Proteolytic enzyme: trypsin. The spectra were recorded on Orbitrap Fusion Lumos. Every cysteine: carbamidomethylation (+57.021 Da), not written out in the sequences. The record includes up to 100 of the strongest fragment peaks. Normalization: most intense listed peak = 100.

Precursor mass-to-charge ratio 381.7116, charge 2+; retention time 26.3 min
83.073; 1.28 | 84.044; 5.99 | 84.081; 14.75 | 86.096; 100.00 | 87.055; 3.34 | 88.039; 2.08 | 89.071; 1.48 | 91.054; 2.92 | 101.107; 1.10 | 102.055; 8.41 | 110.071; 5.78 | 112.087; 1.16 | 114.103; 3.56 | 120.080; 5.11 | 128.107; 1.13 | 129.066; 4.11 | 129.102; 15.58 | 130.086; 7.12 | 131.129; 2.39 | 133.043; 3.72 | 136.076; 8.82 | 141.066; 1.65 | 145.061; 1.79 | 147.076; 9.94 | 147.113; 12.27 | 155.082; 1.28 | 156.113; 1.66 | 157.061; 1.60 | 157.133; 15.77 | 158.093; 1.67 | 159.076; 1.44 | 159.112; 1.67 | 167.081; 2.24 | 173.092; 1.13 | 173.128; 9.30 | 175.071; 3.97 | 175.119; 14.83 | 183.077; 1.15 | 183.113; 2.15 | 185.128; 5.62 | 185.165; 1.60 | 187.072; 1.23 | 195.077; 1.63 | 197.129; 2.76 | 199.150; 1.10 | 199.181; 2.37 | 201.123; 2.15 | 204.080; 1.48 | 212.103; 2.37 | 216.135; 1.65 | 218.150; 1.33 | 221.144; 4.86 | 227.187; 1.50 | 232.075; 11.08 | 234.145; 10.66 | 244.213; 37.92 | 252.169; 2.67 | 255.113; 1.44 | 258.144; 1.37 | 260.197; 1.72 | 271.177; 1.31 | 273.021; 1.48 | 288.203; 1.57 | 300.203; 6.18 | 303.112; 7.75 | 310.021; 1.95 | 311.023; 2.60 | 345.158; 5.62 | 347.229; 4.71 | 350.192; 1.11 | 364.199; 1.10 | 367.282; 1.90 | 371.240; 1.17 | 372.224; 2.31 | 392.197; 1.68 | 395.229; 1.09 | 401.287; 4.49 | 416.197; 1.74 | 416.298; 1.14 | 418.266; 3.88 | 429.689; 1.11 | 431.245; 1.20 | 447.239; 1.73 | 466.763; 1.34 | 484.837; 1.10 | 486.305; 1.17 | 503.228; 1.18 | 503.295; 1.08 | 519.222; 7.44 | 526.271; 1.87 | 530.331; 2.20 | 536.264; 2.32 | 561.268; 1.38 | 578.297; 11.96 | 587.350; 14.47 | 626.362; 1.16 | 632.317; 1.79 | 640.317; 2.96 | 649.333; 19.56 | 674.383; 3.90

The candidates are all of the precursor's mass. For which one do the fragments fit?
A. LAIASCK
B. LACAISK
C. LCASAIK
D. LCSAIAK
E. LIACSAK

B, that is, LACAISK. In terms of matched b and y ions, the counts are 4 for A, 9 for B, 6 for C, 3 for D and 3 for E.

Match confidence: secure
Assignments: 84.081 [imm. K-NH3], 86.096 [imm. L/I], 101.107 [imm. K], 129.102 [y1-H2O], 130.086 [y1-NH3], 133.043 [imm. C(cam)], 147.113 [y1], 157.133 [a2], 185.128 [b2], 201.123 [y4-NH3++], 216.135 [y2-H2O], 234.145 [y2], 303.112 [internal ACA], 345.158 [b3], 347.229 [y3], 416.197 [b4], 418.266 [y4], 561.268 [y5-NH3], 578.297 [y5], 649.333 [y6]